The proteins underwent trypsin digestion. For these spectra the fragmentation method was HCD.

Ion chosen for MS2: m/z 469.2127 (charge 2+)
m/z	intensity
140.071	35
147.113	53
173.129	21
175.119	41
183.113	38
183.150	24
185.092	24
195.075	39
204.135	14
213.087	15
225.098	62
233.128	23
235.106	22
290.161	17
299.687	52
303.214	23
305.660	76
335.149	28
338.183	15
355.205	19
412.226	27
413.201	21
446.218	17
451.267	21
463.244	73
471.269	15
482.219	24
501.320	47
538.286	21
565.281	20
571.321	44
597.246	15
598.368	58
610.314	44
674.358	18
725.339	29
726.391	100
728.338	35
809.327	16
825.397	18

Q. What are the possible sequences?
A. DPDFKC[+57.0215]R - 0.99

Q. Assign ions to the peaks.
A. 175.119 is y1 | 335.149 is y2 | 463.244 is y3 | 610.314 is y4 | 305.660 is y4++ | 725.339 is y5 | 213.087 is b2 | 446.218 is y3-NH3 | 195.075 is b2-H2O | 185.092 is a2